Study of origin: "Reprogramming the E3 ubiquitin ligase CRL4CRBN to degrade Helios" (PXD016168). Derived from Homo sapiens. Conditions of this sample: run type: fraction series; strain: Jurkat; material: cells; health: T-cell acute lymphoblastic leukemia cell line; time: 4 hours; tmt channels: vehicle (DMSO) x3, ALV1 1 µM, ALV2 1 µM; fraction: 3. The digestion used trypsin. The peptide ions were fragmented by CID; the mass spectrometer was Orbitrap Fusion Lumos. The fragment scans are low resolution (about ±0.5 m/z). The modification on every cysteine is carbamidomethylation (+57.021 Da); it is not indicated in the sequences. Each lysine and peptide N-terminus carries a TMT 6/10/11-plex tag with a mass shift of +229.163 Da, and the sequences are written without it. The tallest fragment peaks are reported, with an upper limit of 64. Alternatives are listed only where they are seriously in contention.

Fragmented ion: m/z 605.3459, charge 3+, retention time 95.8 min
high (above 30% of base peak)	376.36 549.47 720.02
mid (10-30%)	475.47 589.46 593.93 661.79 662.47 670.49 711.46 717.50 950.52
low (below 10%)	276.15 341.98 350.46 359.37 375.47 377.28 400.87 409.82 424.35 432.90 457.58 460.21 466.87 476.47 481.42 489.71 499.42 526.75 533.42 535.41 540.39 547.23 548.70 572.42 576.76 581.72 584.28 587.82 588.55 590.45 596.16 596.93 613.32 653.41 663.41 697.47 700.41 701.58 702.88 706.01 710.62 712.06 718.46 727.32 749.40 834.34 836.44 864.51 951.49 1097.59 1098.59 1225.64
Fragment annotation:
720.02  b11++
376.36  y1
549.47  b8++
589.46  y3
670.49  b10++
475.47  y2
950.52  b7
662.47  b4
717.50  y4
661.79  b10-H2O++ or b10-NH3++
499.42  b3
749.40  b5
1097.59  b8
432.90  y5++
377.28  y1 isotope
700.41  y4-NH3
836.44  b6
572.42  y3-NH3
590.45  y3 isotope
951.49  b7 isotope
466.87  b7-H2O++
489.71  y6++
476.47  y2 isotope
533.42  y7++
718.46  y4 isotope
663.41  b4 isotope
701.58  y4-NH3 isotope
1098.59  b8 isotope
Candidates:
* GLVYSSNFQNVK | 99%
Modifications: only the fixed ones | Theoretical neutral mass: 1813.0140 Da | Error: +1.0 ppm | Matched intensity: 79% | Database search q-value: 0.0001 | Protein's organism: Homo sapiens | Measured neutral mass: 1813.016 Da | Order not shown by the fragments: G1-V3